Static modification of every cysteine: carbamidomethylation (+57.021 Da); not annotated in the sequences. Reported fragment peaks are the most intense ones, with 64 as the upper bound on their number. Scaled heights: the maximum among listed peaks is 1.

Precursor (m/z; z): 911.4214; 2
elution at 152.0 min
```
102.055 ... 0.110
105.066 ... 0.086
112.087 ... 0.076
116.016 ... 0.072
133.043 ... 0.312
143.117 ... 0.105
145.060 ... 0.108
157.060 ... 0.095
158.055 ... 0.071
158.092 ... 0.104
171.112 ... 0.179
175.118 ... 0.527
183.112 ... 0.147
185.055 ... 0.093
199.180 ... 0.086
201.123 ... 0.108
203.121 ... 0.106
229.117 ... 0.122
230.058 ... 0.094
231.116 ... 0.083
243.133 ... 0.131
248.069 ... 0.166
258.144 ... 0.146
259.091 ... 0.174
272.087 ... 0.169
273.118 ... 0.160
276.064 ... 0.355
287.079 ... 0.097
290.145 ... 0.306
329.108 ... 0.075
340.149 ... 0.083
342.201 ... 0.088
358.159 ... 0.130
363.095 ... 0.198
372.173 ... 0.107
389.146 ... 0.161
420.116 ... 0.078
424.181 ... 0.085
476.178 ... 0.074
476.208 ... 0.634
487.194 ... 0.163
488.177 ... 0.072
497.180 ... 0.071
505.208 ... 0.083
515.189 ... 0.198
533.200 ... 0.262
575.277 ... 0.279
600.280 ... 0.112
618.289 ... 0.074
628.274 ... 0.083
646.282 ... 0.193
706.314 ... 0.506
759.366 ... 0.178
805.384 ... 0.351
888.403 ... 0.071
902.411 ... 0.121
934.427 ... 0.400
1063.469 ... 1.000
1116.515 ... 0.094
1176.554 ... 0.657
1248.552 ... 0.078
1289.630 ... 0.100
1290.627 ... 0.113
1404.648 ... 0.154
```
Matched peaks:
102.055	Imm-E
112.087	Imm-R-17
133.043	Imm-C(cam)
143.117	a2
145.060	GS internal
158.092	y1-17
171.112	b2
175.118	y1
201.123	DL-28 internal
203.121	VM-28 internal
229.117	DL internal
230.058	SC-18 internal
231.116	VM internal
243.133	IE internal
248.069	SC internal
258.144	b3
259.091	EE internal
273.118	y2-17
276.064	CD internal
290.145	y2
340.149	EEV-18 internal
342.201	DLI internal
358.159	EEV internal
363.095	SCD internal
372.173	IEE internal
389.146	CDL internal
420.116	GSCD internal
476.178	SCDL internal
476.208	y4
505.208	a5
515.189	b5-18
533.200	b5
575.277	y5
618.289	a6
628.274	b6-18
646.282	b6
706.314	y6
759.366	b7
805.384	y7
888.403	b8
902.411	parent-18^2
934.427	y8
1063.469	y9
1116.515	b10
1176.554	y10
1289.630	y11
1290.627	y11 13C
1404.648	y12
Interpretation: LGSCDLIEEVMVGEDR
Estimated confidence: 0.99
Lower-ranked matches: -
Mods: only the fixed ones | Calculated mass: 1820.8285 Da | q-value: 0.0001 | Protein: T-complex protein 1 subunit beta (bma-cct-2, A0A0K0IYP3) | Location: 337-352 | Neutral mass: 1820.828 Da | Order not fixed by the main ion series: L1-G2, G13-E14

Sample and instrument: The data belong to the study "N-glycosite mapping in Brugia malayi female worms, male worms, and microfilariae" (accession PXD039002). Sample origin: Brugia malayi. Sample details: material: whole worms; time: adult male; treatment: PNGase F deglycosylation in 18O water; extract: total tryptic peptides (no enrichment). The peptides result from digestion with trypsin. Analysis was carried out on Q Exactive.